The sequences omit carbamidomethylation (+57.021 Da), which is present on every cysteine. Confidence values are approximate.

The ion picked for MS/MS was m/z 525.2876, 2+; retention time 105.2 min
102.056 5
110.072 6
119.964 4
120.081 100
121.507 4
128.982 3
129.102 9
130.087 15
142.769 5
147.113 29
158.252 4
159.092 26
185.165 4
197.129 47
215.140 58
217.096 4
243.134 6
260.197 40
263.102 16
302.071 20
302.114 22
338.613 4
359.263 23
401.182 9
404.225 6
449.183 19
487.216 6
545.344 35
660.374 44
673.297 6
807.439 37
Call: ELFDWVLK
Match probability: 0.99
Modified residues: none | Elemental formula: C52H76N10O13 | Theoretical neutral mass: 1048.5593 Da | Precursor error: +1.3 ppm | Intensity explained: 83% | Backbone bonds with an ion: 6 of 7 | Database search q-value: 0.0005 | Observed mass: 1048.561 Da | Residues the ladder does not order: E1-L2
Ion assignments:
102.056  a1
120.081  F immonium
129.102  y1-H2O
130.087  y1-NH3
147.113  y1
159.092  W immonium
215.140  a2
243.134  b2
260.197  y2
263.102  FD internal
302.114  DW internal
359.263  y3
401.182  DWV internal
404.225  y6++
449.183  FDW internal
487.216  b4-H2O
545.344  y4
660.374  y5
673.297  b5-H2O
807.439  y6

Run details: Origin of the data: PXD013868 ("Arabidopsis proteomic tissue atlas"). Source organism: Arabidopsis thaliana. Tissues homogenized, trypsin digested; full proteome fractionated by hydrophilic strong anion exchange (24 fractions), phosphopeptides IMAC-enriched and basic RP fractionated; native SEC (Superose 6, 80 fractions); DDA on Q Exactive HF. Sample conditions: strain: Columbia-0; genotype: wild type. The enzyme used for digestion was trypsin. Recorded with HCD fragmentation (instrument: Q Exactive HF).